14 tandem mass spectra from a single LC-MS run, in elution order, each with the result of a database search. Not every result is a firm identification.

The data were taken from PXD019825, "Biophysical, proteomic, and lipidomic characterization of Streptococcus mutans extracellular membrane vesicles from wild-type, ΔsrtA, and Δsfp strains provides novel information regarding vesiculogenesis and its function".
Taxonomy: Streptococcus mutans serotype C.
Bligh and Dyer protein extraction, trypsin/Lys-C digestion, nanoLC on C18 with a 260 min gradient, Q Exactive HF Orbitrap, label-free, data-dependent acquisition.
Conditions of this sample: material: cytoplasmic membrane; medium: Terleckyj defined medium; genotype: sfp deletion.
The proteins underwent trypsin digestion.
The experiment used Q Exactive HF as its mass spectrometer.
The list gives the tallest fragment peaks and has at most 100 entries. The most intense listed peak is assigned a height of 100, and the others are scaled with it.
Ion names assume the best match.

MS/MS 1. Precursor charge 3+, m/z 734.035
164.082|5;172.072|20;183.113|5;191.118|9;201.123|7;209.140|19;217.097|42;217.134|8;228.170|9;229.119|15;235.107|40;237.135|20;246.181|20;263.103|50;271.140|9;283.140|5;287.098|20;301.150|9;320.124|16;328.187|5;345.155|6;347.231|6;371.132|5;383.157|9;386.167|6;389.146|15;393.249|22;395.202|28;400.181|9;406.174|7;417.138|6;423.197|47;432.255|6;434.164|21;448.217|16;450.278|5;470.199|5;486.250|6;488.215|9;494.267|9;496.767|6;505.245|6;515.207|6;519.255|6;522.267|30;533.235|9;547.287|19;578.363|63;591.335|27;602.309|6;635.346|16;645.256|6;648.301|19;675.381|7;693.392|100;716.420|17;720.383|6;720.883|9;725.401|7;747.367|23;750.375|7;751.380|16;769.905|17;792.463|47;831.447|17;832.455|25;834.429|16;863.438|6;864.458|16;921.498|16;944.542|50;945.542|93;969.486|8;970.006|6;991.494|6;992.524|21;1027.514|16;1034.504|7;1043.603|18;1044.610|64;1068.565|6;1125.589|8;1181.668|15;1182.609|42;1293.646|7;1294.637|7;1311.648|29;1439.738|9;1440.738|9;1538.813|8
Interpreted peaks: nothing assigned
Sequence: unassigned

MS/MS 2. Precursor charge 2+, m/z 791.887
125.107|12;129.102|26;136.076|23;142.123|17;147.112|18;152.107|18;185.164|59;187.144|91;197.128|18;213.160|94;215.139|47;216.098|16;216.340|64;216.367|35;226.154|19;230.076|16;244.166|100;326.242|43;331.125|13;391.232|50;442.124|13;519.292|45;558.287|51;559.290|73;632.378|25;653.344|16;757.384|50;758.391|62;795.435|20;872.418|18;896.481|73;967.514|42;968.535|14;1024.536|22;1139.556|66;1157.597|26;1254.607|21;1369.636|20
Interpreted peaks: nothing assigned
Sequence: no confident match

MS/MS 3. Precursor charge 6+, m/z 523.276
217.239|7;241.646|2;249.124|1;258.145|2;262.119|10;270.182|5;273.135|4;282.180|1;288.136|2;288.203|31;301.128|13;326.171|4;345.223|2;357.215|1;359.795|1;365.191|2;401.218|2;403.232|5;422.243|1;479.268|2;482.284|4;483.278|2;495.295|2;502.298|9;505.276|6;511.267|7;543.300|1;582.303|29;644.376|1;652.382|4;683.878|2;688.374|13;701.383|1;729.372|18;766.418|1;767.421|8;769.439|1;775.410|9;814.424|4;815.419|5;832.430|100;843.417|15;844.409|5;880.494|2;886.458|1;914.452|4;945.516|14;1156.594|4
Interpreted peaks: nothing assigned
Sequence: unidentified
Seems to contain ions of: VLGSWVDLR (2+), giving b3 270.182, y2 288.203, b4 357.215, y3 403.232, y4 502.298, y5 688.374, y6 775.410, y7 832.430, y8 945.516

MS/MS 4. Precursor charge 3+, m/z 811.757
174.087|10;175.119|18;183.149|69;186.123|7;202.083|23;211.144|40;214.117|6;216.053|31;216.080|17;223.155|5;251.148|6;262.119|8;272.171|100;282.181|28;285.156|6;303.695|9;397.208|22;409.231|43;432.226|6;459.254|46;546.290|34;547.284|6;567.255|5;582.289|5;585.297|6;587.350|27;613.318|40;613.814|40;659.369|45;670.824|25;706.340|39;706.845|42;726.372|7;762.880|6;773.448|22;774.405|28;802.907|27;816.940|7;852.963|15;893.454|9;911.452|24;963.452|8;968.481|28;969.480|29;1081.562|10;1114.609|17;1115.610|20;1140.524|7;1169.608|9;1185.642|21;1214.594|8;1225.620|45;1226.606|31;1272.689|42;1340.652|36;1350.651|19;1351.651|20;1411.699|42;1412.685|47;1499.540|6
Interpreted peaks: nothing assigned
Sequence: not identified

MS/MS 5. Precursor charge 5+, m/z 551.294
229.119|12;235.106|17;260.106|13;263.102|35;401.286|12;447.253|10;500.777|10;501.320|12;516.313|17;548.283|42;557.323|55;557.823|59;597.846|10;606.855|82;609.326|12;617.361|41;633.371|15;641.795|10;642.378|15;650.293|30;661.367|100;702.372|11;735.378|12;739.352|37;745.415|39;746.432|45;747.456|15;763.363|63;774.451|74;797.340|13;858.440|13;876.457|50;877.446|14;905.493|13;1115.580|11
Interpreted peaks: nothing assigned
Sequence: no reliable match

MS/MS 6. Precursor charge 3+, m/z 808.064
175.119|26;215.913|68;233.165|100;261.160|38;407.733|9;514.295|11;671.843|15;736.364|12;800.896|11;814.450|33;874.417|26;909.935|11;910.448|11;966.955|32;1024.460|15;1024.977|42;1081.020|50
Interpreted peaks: nothing assigned
Sequence: unassigned

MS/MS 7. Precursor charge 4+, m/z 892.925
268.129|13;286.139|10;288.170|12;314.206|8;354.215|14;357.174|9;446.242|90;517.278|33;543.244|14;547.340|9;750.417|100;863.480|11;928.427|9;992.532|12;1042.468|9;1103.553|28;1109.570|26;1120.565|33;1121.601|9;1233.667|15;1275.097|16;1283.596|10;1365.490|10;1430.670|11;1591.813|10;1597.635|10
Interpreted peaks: nothing assigned
Sequence: unidentified

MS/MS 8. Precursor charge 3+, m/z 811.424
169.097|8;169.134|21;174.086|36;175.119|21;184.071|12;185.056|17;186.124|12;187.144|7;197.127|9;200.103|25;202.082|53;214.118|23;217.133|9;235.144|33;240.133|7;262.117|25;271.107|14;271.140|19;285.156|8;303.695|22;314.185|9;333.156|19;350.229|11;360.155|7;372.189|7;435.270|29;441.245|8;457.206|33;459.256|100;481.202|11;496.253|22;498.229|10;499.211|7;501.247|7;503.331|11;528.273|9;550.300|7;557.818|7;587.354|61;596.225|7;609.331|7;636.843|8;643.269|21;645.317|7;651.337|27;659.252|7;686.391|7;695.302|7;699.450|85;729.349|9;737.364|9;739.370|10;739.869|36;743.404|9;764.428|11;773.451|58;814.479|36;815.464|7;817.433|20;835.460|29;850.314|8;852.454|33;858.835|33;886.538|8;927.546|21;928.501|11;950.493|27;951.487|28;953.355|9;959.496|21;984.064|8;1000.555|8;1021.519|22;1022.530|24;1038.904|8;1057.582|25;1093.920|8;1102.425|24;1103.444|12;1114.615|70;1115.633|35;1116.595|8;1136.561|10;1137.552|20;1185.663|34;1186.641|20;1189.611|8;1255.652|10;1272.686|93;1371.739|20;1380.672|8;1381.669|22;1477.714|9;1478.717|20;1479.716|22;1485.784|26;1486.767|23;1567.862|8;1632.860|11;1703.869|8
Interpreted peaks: nothing assigned
Sequence: no reliable match
Seems to contain ions of: VYGEDGGQM[+15.9949]PPFDADALTDFIR (3+), giving y1 175.119, y3 435.270, y4 550.300, y6 764.428, y8 950.493, y10 1136.561, y12 1380.672

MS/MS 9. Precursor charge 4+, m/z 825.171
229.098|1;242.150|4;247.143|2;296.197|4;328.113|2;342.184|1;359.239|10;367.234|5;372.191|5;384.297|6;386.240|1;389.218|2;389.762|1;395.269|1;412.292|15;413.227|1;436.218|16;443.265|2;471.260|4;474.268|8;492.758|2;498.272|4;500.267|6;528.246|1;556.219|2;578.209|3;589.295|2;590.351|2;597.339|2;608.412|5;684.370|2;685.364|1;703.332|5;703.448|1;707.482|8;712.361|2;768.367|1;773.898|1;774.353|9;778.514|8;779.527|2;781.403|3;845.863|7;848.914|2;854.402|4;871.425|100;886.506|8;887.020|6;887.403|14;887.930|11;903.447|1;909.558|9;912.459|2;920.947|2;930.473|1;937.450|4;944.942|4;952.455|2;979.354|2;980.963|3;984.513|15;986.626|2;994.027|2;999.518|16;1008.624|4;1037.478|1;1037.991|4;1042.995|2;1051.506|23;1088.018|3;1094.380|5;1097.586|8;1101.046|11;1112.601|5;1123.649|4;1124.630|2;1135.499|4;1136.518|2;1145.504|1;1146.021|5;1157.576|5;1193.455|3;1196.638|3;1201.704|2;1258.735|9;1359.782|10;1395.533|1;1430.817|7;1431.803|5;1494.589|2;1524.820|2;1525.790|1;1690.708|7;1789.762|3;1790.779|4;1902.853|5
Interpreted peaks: nothing assigned
Sequence: no reliable match

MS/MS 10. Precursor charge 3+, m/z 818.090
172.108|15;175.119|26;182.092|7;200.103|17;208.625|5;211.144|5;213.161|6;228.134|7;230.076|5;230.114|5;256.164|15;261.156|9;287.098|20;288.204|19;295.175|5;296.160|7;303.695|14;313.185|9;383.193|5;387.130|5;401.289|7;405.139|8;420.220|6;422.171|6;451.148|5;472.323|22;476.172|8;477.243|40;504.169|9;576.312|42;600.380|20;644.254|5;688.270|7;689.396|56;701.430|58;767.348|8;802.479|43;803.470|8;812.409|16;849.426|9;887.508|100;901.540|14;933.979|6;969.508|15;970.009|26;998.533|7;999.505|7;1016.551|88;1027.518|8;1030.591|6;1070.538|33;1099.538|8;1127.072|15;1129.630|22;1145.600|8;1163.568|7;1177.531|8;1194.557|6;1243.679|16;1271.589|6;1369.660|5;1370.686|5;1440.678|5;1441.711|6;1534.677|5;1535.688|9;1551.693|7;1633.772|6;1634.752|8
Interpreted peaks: nothing assigned
Sequence: unknown

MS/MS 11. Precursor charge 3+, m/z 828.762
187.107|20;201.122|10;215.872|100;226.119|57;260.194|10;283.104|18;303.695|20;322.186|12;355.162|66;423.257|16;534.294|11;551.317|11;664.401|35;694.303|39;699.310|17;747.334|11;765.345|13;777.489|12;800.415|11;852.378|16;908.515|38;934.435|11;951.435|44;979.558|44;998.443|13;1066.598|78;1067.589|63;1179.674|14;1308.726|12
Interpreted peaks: nothing assigned
Sequence: no confident match

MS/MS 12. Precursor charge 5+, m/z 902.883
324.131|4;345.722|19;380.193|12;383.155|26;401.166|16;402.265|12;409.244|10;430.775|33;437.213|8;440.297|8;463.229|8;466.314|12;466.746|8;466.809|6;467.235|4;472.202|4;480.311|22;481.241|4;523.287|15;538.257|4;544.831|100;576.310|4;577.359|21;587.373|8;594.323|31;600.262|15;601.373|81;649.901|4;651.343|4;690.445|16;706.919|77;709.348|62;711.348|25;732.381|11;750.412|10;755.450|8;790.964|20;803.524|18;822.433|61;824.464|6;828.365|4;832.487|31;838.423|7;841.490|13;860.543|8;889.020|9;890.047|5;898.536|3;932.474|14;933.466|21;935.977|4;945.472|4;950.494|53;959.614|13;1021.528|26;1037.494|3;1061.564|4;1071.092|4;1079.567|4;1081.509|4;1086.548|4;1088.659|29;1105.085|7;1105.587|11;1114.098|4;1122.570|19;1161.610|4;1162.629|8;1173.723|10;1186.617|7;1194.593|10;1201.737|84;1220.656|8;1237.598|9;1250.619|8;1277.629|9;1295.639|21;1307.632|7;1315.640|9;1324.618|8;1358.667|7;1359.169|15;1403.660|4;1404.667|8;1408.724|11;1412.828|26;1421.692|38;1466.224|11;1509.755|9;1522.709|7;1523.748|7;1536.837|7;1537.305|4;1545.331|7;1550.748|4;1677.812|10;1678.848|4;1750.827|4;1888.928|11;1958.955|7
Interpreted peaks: nothing assigned
Sequence: unidentified

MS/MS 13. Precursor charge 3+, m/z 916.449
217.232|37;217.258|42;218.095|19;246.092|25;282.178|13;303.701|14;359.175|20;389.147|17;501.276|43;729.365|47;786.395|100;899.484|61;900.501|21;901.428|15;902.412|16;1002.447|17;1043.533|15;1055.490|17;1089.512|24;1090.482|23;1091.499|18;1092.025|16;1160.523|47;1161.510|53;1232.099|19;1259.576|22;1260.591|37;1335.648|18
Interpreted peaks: nothing assigned
Sequence: no reliable match

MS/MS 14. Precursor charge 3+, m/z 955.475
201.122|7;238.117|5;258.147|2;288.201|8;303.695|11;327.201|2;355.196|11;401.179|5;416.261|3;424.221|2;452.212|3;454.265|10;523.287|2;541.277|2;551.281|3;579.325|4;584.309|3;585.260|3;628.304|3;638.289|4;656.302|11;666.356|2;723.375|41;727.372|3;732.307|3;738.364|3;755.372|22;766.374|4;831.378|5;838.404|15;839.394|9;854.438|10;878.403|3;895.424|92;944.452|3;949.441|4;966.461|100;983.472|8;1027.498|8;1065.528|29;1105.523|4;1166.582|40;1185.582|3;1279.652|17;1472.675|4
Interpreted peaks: nothing assigned
Sequence: unassigned